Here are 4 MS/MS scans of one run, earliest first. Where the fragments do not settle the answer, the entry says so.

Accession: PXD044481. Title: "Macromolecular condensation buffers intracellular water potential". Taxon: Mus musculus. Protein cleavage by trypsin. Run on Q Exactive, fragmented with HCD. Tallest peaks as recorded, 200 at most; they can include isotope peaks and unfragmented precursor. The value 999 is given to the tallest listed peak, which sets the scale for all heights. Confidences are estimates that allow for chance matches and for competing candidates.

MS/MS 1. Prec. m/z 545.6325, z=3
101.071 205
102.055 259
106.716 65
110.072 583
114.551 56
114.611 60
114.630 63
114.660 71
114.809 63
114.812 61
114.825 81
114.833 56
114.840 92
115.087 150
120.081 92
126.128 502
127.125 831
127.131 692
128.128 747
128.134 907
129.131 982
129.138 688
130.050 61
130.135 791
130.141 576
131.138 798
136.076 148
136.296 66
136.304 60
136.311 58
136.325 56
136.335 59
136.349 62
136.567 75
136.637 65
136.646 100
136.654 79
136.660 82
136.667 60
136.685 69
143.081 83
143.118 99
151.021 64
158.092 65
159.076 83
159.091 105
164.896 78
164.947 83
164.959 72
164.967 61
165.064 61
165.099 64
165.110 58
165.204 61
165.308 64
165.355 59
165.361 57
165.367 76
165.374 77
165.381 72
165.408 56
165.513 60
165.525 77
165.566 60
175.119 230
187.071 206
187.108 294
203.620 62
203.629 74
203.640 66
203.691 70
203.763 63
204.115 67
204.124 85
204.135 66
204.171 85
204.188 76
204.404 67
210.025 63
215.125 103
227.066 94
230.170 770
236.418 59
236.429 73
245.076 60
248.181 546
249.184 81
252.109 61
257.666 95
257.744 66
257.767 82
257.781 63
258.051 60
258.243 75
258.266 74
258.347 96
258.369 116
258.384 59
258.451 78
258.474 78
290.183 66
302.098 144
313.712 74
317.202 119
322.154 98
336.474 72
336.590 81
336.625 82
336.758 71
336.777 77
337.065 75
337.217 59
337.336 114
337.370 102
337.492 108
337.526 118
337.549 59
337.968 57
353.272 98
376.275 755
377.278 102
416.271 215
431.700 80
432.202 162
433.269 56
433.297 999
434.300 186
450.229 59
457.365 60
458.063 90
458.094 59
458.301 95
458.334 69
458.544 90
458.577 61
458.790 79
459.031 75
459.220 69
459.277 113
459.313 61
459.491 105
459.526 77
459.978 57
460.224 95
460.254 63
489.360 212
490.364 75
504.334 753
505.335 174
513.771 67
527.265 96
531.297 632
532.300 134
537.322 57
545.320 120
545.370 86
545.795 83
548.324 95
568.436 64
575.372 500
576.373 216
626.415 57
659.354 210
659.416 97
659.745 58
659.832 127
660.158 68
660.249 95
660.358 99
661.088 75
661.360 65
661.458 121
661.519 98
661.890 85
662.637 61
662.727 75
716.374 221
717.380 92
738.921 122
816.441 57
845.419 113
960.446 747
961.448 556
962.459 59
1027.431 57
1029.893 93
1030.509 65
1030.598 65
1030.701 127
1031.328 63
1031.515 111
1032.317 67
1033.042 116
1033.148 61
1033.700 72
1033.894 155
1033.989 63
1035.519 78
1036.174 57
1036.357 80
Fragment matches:
m/z 376.275: y1
m/z 433.297: y2
m/z 504.334: y3
m/z 575.372: y4
m/z 317.202: b1
m/z 416.271: b2
m/z 531.297: b3
m/z 659.354: b4
m/z 716.374: b5
m/z 845.419: b6
m/z 960.446: b7
m/z 302.098: internal-GED
m/z 101.071: Q immonium
m/z 102.055: E immonium
m/z 230.170: tag ion
m/z 126.128: reporter
m/z 127.125: reporter
m/z 127.131: reporter
m/z 128.128: reporter
m/z 128.134: reporter
m/z 129.131: reporter
m/z 129.138: reporter
m/z 130.135: reporter
m/z 130.141: reporter
m/z 131.138: reporter
m/z 377.278: y1 iso1
m/z 434.300: y2 iso1
m/z 505.335: y3 iso1
m/z 532.300: b3 iso1
m/z 576.373: y4 iso1
m/z 717.380: b5 iso1
m/z 961.448: b7 iso1
m/z 962.459: b7 iso2
Best candidate: [TMT6plex]-SVDQGEDVAAGK[TMT6plex] isolated at M+1
Confidence: 0.99
Elemental formula: C63[13C]8H118N16[15N]2O25 | Bond coverage: 11 of 11 | Organism: Mus musculus

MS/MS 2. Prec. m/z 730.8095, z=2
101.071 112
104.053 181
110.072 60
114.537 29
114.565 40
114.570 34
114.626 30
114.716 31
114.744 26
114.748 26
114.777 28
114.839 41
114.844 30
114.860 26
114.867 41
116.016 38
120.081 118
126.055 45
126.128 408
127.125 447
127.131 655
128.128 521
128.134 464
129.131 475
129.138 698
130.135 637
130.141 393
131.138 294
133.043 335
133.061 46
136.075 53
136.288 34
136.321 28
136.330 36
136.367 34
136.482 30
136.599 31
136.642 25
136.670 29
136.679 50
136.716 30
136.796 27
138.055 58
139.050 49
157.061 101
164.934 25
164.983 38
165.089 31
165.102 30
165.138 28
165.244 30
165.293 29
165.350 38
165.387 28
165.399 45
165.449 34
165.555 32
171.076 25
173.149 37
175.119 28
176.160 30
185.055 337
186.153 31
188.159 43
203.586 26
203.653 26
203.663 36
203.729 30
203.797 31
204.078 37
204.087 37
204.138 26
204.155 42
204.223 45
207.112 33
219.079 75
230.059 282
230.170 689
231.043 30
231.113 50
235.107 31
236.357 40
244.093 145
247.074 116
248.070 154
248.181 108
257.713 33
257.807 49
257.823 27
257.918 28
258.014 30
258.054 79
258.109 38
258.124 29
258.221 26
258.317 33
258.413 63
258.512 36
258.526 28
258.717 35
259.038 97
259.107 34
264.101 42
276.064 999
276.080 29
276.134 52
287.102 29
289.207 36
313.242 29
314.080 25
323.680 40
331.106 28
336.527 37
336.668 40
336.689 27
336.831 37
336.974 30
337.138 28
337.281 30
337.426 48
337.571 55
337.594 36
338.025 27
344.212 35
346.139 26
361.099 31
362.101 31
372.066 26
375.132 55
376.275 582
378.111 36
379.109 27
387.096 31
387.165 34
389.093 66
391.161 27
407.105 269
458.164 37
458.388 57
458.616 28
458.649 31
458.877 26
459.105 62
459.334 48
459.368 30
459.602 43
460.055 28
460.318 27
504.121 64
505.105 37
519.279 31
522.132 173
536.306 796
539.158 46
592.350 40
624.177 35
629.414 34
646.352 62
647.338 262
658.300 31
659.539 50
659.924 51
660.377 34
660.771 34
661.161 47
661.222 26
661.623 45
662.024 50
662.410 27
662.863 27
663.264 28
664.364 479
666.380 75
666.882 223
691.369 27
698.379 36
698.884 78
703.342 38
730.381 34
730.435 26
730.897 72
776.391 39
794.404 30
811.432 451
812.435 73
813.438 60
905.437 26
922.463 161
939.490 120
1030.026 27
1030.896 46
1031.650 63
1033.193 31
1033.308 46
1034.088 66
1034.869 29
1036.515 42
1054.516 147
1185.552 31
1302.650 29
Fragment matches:
m/z 376.275: y1
m/z 536.306: y2
m/z 664.364: y3
m/z 811.432: y4
m/z 939.490: y5
m/z 1054.516: y6
m/z 1185.552: y7
m/z 276.064: b2
m/z 407.105: b3
m/z 522.132: b4
m/z 519.279: y2-NH3
m/z 646.352: y3-H2O
m/z 647.338: y3-NH3
m/z 794.404: y4-NH3
m/z 922.463: y5-NH3
m/z 1036.515: y6-H2O
m/z 258.054: b2-H2O
m/z 389.093: b3-H2O
m/z 504.121: b4-H2O
m/z 133.043: a1
m/z 248.070: a2
m/z 379.109: a3
m/z 219.079: internal-DM-CO
m/z 244.093: internal-DQ
m/z 247.074: internal-DM
m/z 276.134: internal-QF
m/z 362.101: internal-DMD
m/z 375.132: internal-MDQ
m/z 391.161: internal-DQF
m/z 101.071: Q immonium
m/z 104.053: M immonium
m/z 120.081: F immonium
m/z 230.170: tag ion
m/z 126.128: reporter
m/z 127.125: reporter
m/z 127.131: reporter
m/z 128.128: reporter
m/z 128.134: reporter
m/z 129.131: reporter
m/z 129.138: reporter
m/z 130.135: reporter
m/z 130.141: reporter
m/z 131.138: reporter
m/z 812.435: y4 iso1
m/z 813.438: y4 iso2
Best candidate: C[Carbamidomethyl]DMDQFQC[Carbamidomethyl]K[TMT6plex]
Confidence: 0.99
Elemental formula: C56[13C]4H94N15[15N]O20S3 | Bond coverage: 7 of 8 | Organism: Mus musculus

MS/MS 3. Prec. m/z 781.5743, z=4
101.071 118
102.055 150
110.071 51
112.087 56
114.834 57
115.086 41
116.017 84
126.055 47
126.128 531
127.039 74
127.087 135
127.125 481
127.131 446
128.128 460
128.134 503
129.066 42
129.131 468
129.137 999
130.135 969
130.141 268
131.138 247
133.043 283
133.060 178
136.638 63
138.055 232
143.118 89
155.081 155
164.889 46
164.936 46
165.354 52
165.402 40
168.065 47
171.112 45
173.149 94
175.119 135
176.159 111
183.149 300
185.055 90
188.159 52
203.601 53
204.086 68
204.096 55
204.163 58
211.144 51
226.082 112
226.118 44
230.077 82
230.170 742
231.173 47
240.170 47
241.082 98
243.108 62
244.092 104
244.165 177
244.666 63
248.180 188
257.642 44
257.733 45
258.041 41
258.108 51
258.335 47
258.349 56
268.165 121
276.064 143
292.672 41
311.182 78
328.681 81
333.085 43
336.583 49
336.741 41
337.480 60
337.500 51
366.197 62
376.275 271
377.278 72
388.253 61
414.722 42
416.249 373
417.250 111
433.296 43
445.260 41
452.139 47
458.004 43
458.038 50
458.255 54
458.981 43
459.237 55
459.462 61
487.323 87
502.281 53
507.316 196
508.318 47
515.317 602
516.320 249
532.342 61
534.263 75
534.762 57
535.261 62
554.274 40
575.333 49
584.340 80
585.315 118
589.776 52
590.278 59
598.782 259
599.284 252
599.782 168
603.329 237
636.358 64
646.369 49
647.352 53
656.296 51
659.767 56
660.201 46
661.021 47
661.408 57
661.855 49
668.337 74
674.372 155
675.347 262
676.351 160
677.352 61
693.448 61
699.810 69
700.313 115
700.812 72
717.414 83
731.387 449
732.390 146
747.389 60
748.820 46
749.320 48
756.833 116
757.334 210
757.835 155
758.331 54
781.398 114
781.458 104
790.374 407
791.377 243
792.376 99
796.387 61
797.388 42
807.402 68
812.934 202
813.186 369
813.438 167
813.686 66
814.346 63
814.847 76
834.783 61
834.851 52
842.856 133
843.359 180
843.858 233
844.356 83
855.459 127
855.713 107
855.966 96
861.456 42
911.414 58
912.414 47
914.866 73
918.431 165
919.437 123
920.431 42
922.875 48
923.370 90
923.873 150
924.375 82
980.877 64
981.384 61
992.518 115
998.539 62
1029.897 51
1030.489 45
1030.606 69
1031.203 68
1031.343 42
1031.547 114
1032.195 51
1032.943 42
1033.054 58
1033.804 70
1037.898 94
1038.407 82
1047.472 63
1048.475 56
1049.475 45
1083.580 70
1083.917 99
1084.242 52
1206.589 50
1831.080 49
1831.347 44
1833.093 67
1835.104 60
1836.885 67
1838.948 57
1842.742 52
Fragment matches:
m/z 376.275: y1
m/z 507.316: y2
m/z 636.358: y3
m/z 796.387: y4
m/z 911.414: y5
m/z 534.263: y6++
m/z 598.782: y7++
m/z 656.296: y8++
m/z 699.810: y9++
m/z 923.370: y13++
m/z 980.877: y14++
m/z 1037.898: y15++
m/z 416.249: b1
m/z 515.317: b2
m/z 675.347: b3
m/z 790.374: b4
m/z 918.431: b5
m/z 1047.472: b6
m/z 589.776: y7-H2O++
m/z 388.253: a1
m/z 487.323: a2
m/z 647.352: a3
m/z 333.085: internal-DC[Carbamidomethyl]G
m/z 101.071: Q immonium
m/z 102.055: E immonium
m/z 112.087: R-NH3 immonium
m/z 133.043: C(cam) immonium
m/z 230.170: tag ion
m/z 126.128: reporter
m/z 127.125: reporter
m/z 127.131: reporter
m/z 128.128: reporter
m/z 128.134: reporter
m/z 129.131: reporter
m/z 129.137: reporter
m/z 130.135: reporter
m/z 130.141: reporter
m/z 131.138: reporter
m/z 231.173: tag ion iso1
m/z 377.278: y1 iso1
m/z 417.250: b1 iso1
m/z 508.318: y2 iso1
m/z 516.320: b2 iso1
m/z 534.762: y6++ iso1
m/z 535.261: y6++ iso2
m/z 590.278: y7-H2O++ iso1
m/z 599.284: y7++ iso1
m/z 599.782: y7++ iso2
m/z 676.351: b3 iso1
m/z 677.352: b3 iso2
m/z 700.313: y9++ iso1
m/z 700.812: y9++ iso2
m/z 791.377: b4 iso1
m/z 792.376: b4 iso2
m/z 797.388: y4 iso1
m/z 912.414: y5 iso1
m/z 919.437: b5 iso1
m/z 923.873: y13++ iso1
m/z 924.375: y13++ iso2
m/z 981.384: y14++ iso1
m/z 1038.407: y15++ iso1
m/z 1048.475: b6 iso1
m/z 1049.475: b6 iso2
Best candidate: [TMT6plex]-WVC[Carbamidomethyl]DQENDC[Carbamidomethyl]GDN[Deamidated]SDERDC[Carbamidomethyl]EMK[TMT6plex] isolated at M+2
Confidence: 0.45
Also possible: [TMT6plex]-WVC[Carbamidomethyl]DQEN[Deamidated]DC[Carbamidomethyl]GDNSDERDC[Carbamidomethyl]EMK[TMT6plex] isolated at M+2 - 0.30; [TMT6plex]-WVC[Carbamidomethyl]DQENDC[Carbamidomethyl]GDNSDERDC[Carbamidomethyl]EMK[TMT6plex] isolated at M+3 - 0.15
Organism: Mus musculus

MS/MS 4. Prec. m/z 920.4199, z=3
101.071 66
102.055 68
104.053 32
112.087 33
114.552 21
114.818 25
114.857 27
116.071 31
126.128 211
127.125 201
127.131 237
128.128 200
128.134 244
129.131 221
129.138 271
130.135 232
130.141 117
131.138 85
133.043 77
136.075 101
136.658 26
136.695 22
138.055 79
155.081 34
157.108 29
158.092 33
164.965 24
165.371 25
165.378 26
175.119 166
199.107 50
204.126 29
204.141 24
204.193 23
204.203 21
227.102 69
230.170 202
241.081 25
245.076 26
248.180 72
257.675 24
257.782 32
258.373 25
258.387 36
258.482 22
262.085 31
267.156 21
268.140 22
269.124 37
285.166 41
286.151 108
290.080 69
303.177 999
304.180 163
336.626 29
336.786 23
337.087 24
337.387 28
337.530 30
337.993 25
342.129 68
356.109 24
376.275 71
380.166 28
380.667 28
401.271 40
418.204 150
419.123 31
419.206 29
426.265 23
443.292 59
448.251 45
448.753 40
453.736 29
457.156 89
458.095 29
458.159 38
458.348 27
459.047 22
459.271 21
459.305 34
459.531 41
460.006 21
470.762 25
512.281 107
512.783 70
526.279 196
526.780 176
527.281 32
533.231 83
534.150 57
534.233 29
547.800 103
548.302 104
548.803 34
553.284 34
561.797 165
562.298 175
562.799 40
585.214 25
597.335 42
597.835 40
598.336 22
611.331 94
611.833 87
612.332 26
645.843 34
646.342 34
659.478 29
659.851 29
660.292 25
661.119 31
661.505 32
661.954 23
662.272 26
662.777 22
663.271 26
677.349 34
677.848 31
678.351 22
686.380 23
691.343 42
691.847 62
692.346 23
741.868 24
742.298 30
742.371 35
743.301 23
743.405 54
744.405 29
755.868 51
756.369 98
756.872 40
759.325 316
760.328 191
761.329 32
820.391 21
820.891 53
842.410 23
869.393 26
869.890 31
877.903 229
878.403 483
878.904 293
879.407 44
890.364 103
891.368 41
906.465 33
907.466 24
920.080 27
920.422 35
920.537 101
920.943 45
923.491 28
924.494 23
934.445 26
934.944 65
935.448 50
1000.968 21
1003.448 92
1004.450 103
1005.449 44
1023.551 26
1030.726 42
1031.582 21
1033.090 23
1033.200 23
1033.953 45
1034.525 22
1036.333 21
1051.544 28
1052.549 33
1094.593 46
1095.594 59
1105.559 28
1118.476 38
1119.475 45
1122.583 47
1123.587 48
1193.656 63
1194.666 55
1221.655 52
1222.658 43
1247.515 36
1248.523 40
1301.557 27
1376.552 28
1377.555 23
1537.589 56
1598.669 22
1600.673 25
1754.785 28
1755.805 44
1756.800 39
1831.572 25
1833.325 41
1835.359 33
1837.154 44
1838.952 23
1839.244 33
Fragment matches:
m/z 175.119: y1
m/z 303.177: y2
m/z 418.204: y3
m/z 533.231: y4
m/z 662.272: y5
m/z 759.325: y6
m/z 380.166: y6++
m/z 890.364: y7
m/z 1003.448: y8
m/z 1118.476: y9
m/z 1247.515: y10
m/z 1376.552: y11
m/z 443.292: b2
m/z 923.491: b6
m/z 1051.544: b7
m/z 526.279: b7++
m/z 1122.583: b8
m/z 561.797: b8++
m/z 1221.655: b9
m/z 611.331: b9++
m/z 691.343: b10++
m/z 755.868: b11++
m/z 820.391: b12++
m/z 1754.785: b13
m/z 877.903: b13++
m/z 934.445: b14++
m/z 157.108: y1-H2O
m/z 158.092: y1-NH3
m/z 285.166: y2-H2O
m/z 286.151: y2-NH3
m/z 742.298: y6-NH3
m/z 426.265: b2-NH3
m/z 686.380: b4-NH3
m/z 743.405: b5-NH3
m/z 906.465: b6-NH3
m/z 453.736: b6-NH3++
m/z 1034.525: b7-NH3
m/z 1105.559: b8-NH3
m/z 553.284: b8-NH3++
m/z 869.393: b13-NH3++
m/z 1023.551: a7
m/z 1094.593: a8
m/z 1193.656: a9
m/z 199.107: internal-PE-CO
m/z 227.102: internal-PE
m/z 245.076: internal-ED
m/z 262.085: internal-C[Carbamidomethyl]E-CO
m/z 290.080: internal-C[Carbamidomethyl]E
m/z 342.129: internal-PED
m/z 419.123: internal-C[Carbamidomethyl]EE
m/z 457.156: internal-PEDD
m/z 534.150: internal-C[Carbamidomethyl]EED
m/z 585.214: internal-PEDDQ
m/z 101.071: Q immonium
m/z 102.055: E immonium
m/z 104.053: M immonium
m/z 112.087: R-NH3 immonium
m/z 133.043: C(cam) immonium
m/z 136.075: Y immonium
m/z 230.170: tag ion
m/z 126.128: reporter
m/z 127.125: reporter
m/z 127.131: reporter
m/z 128.128: reporter
m/z 128.134: reporter
m/z 129.131: reporter
m/z 129.138: reporter
m/z 130.135: reporter
m/z 130.141: reporter
m/z 131.138: reporter
m/z 304.180: y2 iso1
m/z 380.667: y6++ iso1
m/z 419.206: y3 iso1
m/z 458.159: internal-PEDD iso1
m/z 526.780: b7++ iso1
m/z 527.281: b7++ iso2
m/z 534.233: y4 iso1
m/z 562.298: b8++ iso1
m/z 562.799: b8++ iso2
m/z 611.833: b9++ iso1
m/z 612.332: b9++ iso2
m/z 663.271: y5 iso1
m/z 691.847: b10++ iso1
m/z 692.346: b10++ iso2
m/z 743.301: y6-NH3 iso1
m/z 744.405: b5-NH3 iso1
m/z 756.369: b11++ iso1
m/z 756.872: b11++ iso2
m/z 760.328: y6 iso1
m/z 761.329: y6 iso2
m/z 820.891: b12++ iso1
m/z 869.890: b13-NH3++ iso1
m/z 878.403: b13++ iso1
m/z 878.904: b13++ iso2
m/z 879.407: b13++ iso3
m/z 891.368: y7 iso1
m/z 907.466: b6-NH3 iso1
m/z 924.494: b6 iso1
m/z 934.944: b14++ iso1
m/z 935.448: b14++ iso2
m/z 1004.450: y8 iso1
m/z 1005.449: y8 iso2
m/z 1052.549: b7 iso1
m/z 1095.594: a8 iso1
m/z 1119.475: y9 iso1
m/z 1123.587: b8 iso1
m/z 1194.666: a9 iso1
m/z 1222.658: b9 iso1
m/z 1248.523: y10 iso1
m/z 1377.555: y11 iso1
Best candidate: [TMT6plex]-GRPYGYQAVC[Carbamidomethyl]EEDLMPEDDQR isolated at M+2
Confidence: 0.99
Elemental formula: C113[13C]4H178N31[15N]O41S2 | Bond coverage: 16 of 20 | Organism: Mus musculus